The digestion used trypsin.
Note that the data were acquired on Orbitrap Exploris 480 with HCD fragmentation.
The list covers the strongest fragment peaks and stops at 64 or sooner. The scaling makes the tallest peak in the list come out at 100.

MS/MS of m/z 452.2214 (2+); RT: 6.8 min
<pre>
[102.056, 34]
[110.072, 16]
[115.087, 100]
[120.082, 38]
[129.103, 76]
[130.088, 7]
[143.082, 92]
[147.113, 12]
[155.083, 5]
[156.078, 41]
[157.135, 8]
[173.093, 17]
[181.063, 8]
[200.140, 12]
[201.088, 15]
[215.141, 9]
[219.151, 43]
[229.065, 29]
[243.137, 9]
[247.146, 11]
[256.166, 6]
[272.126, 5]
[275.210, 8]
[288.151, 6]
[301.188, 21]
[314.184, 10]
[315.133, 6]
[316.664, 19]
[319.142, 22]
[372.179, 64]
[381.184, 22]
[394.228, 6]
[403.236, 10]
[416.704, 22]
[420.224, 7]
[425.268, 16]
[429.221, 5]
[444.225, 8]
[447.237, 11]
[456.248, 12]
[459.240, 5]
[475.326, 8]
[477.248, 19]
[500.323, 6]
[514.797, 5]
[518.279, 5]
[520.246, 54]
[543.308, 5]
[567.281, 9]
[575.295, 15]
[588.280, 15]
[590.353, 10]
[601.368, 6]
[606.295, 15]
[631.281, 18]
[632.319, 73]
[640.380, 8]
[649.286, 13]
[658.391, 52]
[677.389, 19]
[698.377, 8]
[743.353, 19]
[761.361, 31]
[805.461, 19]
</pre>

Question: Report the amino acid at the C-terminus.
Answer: That is histidine (H).

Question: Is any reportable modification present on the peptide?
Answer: No, none to report.

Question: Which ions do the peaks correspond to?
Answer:
  115.087 a2
  143.082 b2
  632.319 y6
  372.179 y7-18^2
  156.078 y1
  102.056 Imm-E
  761.361 y7
  416.704 y8^2
  381.184 y7^2
  319.142 y2
  316.664 y6^2
  743.353 y7-18
  173.093 int(AE-28)
  110.072 Imm-H
  575.295 y5
  201.088 int(AE)
  200.140 int(AK)
  447.237 y3
  314.184 int(GGAK)
  420.224 int(GAKY)
  288.151 y5^2
  315.133 int(AEGG)
  518.279 y4
  272.126 b3

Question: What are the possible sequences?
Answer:
1. AAEGGAKYH: confident, 99%

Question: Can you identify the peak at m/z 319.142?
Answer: The peak at m/z 319.142 belongs to y2, i.e. the last 2 residues (YH), charge 1+.

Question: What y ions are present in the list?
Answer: y1, y2, y3, y4, y5, y6, y7 and y8.

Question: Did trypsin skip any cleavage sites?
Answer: The enzyme failed to cut after K7, giving a count of 1.